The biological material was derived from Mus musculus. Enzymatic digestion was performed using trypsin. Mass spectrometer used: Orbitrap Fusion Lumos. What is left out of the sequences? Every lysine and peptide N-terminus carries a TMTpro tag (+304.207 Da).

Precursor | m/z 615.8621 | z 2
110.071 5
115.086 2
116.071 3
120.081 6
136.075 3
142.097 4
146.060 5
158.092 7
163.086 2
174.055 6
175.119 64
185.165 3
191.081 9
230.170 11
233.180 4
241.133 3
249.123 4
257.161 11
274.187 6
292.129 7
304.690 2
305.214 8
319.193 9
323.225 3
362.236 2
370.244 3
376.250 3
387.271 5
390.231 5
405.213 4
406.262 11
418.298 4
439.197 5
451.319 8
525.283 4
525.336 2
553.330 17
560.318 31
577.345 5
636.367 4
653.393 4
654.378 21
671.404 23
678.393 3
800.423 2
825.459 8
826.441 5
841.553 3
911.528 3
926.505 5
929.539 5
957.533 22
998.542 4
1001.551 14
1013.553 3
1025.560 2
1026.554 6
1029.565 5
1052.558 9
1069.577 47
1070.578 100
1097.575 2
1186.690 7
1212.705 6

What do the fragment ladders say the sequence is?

Precursor record: m/z 615.8621 | charge 2+ | neutral mass 1229.710 Da.

The y ladder begins at 19.018 (water plus a proton) and is read from the C-terminus:
y1 175.119: +156.101 = R
y2 274.187: +99.068 = V
y3 387.271: +113.084 = L/I
y4 577.345: +190.074 = W(+3.99)
y5 678.393: +101.048 = T
y6 825.459: +147.066 = F
MH+ - last y ion: 405.26 = T with the terminal +304.21

b series, read from the N-terminus, starting from a proton (1.007):
b1 406.262: +405.255 = T with the terminal +304.21
b2 553.330: +147.068 = F
b3 654.378: +101.048 = T
b5 957.533: +303.155 = a gap consistent with F + R, or M(+15.99) + R
Going from the last b ion to the whole peptide (MH+ minus water): 255.17 = a gap consistent with R + V

Peptide: TFTW[Trp->Kynurenin]LVR | calculated mass: 1229.709 Da. The steps do not tell L from I, so the letters chosen there are not shown by the ladders.

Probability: 0.90
Matched peaks: [(175.119, "y1 +R"), (274.187, "y2 +V"), (387.271, "y3 +L"), (577.345, "y4 +W[Trp->Kynurenin]"), (678.393, "y5 +T"), (825.459, "y6 +F"), (406.262, "b1 +T"), (553.330, "b2 +F"), (654.378, "b3 +T"), (957.533, "b5 +W[Trp->Kynurenin]L"), (158.092, "y1-NH3"), (257.161, "y2-NH3"), (370.244, "y3-NH3"), (560.318, "y4-NH3"), (636.367, "b3-H2O"), (826.441, "b4-H2O"), (525.336, "a2"), (929.539, "a5"), (405.213, "TW[Trp->Kynurenin]L internal"), (439.197, "FTW[Trp->Kynurenin] internal"), (120.081, "imm(F)"), (305.214, "whole tag")]